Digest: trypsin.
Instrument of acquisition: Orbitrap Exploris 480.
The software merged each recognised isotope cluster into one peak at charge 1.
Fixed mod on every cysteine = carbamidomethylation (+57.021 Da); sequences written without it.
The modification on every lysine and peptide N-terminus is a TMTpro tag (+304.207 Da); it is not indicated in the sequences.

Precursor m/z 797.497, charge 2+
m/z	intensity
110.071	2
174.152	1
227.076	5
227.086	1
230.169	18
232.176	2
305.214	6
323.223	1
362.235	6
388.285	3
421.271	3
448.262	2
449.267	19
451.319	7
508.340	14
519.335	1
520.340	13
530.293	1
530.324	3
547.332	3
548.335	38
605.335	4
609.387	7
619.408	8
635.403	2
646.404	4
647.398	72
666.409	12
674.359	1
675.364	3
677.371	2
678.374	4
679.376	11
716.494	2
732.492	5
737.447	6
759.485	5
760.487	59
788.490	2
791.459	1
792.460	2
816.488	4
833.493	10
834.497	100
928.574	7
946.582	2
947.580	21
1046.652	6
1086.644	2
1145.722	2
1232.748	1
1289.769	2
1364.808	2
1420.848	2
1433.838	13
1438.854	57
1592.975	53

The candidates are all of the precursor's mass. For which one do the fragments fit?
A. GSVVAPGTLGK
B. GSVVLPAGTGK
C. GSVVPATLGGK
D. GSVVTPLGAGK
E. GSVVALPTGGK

Result: B, GSVVLPAGTGK. Tally of matched b and y ions: 11 for A, 17 for B, 11 for C, 11 for D and 13 for E.

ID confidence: confident
Fragment ions: [(305.214, "whole tag"), (362.235, "b1"), (421.271, "a2"), (449.267, "b2"), (451.319, "y1"), (508.340, "y2"), (520.340, "a3"), (530.324, "b3-H2O"), (548.335, "b3"), (609.387, "y3"), (619.408, "a4"), (647.398, "b4"), (666.409, "y4"), (732.492, "a5"), (737.447, "y5"), (760.487, "b5"), (788.490, "prec-H2O(2+)"), (816.488, "y6-H2O"), (834.497, "y6"), (928.574, "b7"), (947.580, "y7"), (1046.652, "y8"), (1086.644, "b9"), (1145.722, "y9"), (1232.748, "y10")]